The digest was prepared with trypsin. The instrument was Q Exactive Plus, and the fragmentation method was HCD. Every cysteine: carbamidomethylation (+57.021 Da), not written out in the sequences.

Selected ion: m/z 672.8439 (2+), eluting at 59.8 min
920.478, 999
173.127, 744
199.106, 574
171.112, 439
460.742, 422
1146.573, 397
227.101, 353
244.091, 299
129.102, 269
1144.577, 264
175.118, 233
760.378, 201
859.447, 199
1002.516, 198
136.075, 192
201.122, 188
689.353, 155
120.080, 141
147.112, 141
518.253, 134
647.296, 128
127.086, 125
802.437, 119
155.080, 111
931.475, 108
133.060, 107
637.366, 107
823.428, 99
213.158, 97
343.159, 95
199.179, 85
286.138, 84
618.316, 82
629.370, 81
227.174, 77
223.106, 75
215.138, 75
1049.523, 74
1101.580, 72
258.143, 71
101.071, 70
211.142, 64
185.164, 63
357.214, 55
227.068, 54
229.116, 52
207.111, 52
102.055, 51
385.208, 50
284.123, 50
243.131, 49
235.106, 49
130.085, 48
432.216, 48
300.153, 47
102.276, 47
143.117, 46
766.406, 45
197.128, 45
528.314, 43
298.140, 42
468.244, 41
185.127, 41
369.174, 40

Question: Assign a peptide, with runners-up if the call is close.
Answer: {"DQVAQ[Deamidated]LAVSGAER": "near certain"}

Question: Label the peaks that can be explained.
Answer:
mz,ion
175.12,y1
432.22,y4
618.32,y6
689.35,y7
802.44,y8
931.48,y9
1002.52,y10
1101.58,y11
244.09,b2
343.16,b3
227.07,b2-NH3
101.07,Q immonium
102.06,E immonium

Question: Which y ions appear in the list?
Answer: y1, y4, y6, y7, y8, y9, y10 and y11.

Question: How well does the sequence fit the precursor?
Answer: With a calculated m/z of 672.8413, the error comes to +3.8 ppm.

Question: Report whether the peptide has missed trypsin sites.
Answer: No.